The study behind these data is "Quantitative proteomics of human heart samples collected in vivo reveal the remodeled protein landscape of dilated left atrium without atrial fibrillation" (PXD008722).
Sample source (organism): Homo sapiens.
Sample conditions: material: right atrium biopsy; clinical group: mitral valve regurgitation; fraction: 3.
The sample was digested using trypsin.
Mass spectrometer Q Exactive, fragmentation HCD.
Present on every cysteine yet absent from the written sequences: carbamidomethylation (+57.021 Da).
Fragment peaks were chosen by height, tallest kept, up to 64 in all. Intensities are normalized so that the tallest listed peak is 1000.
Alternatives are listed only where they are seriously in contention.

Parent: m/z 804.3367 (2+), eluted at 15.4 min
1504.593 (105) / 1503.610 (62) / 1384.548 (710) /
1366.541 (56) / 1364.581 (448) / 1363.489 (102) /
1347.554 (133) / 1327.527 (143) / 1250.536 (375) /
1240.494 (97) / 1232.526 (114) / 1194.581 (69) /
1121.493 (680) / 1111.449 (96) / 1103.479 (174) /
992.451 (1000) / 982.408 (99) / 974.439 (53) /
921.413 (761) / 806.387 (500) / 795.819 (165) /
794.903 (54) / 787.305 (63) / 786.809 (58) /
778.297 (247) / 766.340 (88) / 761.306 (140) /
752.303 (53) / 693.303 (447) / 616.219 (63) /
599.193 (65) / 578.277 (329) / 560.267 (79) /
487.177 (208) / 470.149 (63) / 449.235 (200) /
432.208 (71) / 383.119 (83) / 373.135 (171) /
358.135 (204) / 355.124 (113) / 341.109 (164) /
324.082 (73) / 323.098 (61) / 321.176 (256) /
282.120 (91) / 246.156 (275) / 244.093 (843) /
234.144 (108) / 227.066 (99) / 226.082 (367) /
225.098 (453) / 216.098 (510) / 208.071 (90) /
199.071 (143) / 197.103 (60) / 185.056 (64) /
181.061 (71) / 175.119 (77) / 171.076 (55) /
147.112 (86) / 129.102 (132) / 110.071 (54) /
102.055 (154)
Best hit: NENEEADLDEQSSK
How sure: confident
Chemical formula: C62H98N18O32
Calculated monoisotopic mass: 1606.6595 Da
Backbone bonds with an ion: 12 of 13
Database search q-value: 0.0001
Protein: Protein phosphatase 1 regulatory subunit 12B (PPP1R12B, O60237)
Protein positions: 778-791
Precursor neutral mass: 1606.659 Da
Order taken from the database: N1-E2
Fragment matches:
147.112  y1
234.144  y2
321.176  y3
449.235  y4
578.277  y5
693.303  y6
806.387  y7
921.413  y8
992.451  y9
1121.493  y10
1250.536  y11
1364.581  y12
244.093  b2
358.135  b3
487.177  b4
616.219  b5
129.102  y1-18
432.208  y4-17
560.267  y5-18
974.439  y9-18
1103.479  y10-18
1232.526  y11-18
1347.554  y12-17
226.082  b2-18
227.066  b2-17
341.109  b3-17
470.149  b4-17
599.193  b5-17
216.098  a2
795.819  p-17^2
355.124  int ENE-18
373.135  int ENE
102.055  imm(E)